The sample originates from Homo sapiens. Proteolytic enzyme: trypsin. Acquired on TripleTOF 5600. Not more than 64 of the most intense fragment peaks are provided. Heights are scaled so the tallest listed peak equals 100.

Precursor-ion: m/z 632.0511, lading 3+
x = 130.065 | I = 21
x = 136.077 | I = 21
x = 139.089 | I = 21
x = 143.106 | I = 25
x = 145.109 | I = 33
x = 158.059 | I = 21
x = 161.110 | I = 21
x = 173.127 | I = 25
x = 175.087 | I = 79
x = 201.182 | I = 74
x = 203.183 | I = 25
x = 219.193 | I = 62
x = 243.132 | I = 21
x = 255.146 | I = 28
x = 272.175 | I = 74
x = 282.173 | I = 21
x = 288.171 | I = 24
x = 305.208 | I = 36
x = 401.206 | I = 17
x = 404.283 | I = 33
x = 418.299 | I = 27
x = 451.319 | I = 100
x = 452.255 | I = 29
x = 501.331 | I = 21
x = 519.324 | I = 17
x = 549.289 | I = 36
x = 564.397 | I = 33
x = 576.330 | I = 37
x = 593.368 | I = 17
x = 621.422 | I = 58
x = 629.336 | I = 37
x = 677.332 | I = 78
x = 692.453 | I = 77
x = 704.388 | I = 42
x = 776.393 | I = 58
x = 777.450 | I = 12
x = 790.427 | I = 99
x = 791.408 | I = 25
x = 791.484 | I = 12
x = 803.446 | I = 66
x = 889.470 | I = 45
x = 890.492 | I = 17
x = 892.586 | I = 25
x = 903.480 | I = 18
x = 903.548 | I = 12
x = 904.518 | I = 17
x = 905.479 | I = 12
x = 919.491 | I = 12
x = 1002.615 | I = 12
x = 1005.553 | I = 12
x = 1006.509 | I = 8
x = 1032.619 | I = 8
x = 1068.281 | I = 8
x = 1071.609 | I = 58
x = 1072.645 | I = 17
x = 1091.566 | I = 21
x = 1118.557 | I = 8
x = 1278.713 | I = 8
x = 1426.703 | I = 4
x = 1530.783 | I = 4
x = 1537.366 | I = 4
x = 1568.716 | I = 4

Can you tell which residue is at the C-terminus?
Lysine (K).

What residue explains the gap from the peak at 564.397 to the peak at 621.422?
The distance between the peaks is 57.025, which fits the residue mass of glycine (G), 57.021.

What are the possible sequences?
(itraq8)-EDQILVSLAGLK(itraq8) (secure, 99%)

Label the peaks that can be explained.
451.319 → y1+
790.427 → b4+
677.332 → b3+
692.453 → y4+
621.422 → y3+
1071.609 → b7-H2O+
549.289 → b2+
564.397 → y2+
892.586 → y6+

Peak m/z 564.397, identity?
That peak, m/z 564.397, is y2+: the last 2 residues (LK), charge 1+.

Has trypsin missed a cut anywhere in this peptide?
Missed cleavages: none.

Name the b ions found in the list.
b2, b3 and b4.

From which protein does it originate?
TBC1 domain family member 5 (TBC1D5, Q92609), residues 632 to 643.